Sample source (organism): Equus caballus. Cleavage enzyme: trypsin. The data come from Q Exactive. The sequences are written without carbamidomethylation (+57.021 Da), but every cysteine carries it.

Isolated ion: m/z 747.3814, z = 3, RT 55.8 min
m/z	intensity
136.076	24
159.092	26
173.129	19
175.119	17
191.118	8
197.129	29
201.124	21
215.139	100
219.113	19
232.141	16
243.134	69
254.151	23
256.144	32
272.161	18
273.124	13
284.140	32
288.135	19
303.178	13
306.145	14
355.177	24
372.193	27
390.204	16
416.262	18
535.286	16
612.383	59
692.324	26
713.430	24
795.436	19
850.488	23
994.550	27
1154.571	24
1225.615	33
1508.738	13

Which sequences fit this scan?
ELFASLAPWACGSHTPVLAGR (99%)

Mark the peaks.
159.092 is imm. W; 173.129 is internal SL-CO; 175.119 is y1; 191.118 is internal FA-CO; 197.129 is internal PV; 201.124 is internal SL; 215.139 is a2; 219.113 is internal FA; 232.141 is y2; 243.134 is b2; 254.151 is internal ASL-H2O; 256.144 is internal PW-CO; 272.161 is internal ASL; 284.140 is internal PW; 288.135 is internal FAS-H2O; 303.178 is y3; 306.145 is internal FAS; 355.177 is internal APW; 372.193 is b3-H2O; 390.204 is b3; 416.262 is y4; 612.383 is y6; 713.430 is y7; 850.488 is y8; 994.550 is y10; 1154.571 is y11; 1225.615 is y12; 1508.738 is y14

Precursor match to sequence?
Error in ppm: +0.7 (calculated m/z 747.3809).

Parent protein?
TBC1 domain family member 9B (TBC1D9B, A0A3Q2H6F3), residues 867 to 887.

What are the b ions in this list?
b2 and b3.

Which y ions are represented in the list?
y1, y2, y3, y4, y6, y7, y8, y10, y11, y12 and y14.